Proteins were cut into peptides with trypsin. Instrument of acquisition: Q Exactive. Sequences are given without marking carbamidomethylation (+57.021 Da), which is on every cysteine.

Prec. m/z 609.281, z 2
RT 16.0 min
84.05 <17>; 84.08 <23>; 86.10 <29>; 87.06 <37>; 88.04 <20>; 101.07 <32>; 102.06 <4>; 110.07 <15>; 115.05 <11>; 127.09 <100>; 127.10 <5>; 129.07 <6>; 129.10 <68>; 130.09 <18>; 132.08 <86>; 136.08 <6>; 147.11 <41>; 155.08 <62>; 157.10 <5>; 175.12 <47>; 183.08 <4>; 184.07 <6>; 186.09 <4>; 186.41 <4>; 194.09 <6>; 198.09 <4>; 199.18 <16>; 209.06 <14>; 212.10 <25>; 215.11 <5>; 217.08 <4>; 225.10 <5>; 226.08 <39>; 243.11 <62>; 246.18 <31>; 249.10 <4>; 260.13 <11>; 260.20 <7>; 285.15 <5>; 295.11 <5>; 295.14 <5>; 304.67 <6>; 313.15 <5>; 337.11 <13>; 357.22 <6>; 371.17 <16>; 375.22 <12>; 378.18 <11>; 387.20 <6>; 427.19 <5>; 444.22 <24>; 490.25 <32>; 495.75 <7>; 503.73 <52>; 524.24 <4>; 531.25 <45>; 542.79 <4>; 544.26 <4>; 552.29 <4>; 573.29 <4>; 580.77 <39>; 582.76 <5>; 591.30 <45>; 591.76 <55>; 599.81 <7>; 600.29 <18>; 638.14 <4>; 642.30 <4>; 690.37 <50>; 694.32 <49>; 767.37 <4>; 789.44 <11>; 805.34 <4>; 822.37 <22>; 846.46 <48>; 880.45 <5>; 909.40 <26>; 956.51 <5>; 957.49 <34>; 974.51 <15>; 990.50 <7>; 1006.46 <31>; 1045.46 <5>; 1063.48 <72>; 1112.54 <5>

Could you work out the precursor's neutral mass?
Mass (neutral) 1216.547 Da, computed as (m/z − 1.00728) × 2.

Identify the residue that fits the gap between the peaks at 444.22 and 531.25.
That is a gap of 87.03, so it matches serine (S) (residue mass 87.03).

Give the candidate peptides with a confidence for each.
GPGPSQYSGPDR (confidence 0.99)

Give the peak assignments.
m/z 175.12: y1
m/z 387.20: y3
m/z 444.22: y4
m/z 531.25: y5
m/z 694.32: y6
m/z 822.37: y7
m/z 909.40: y8
m/z 1006.46: y9
m/z 503.73: y9 2+
m/z 1063.48: y10
m/z 580.77: y11 2+
m/z 155.08: b2
m/z 212.10: b3
m/z 524.24: b6
m/z 427.19: y4-NH3
m/z 805.34: y7-NH3
m/z 1045.46: y10-H2O
m/z 194.09: b3-H2O
m/z 378.18: b5-H2O
m/z 127.09: a2
m/z 295.14: internal PSQ-H2O
m/z 313.15: internal PSQ
m/z 84.05: imm. Q-NH3
m/z 88.04: imm. D
m/z 101.07: imm. Q
m/z 136.08: imm. Y

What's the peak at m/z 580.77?
The m/z 580.77 peak is y11 2+, meaning the last 11 residues (PGPSQYSGPDR), charge 2+.

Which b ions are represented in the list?
b2, b3 and b6.

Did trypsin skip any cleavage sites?
It has none.

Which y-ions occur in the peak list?
y1, y3, y4, y5, y6, y7, y8, y9, y10 and y11.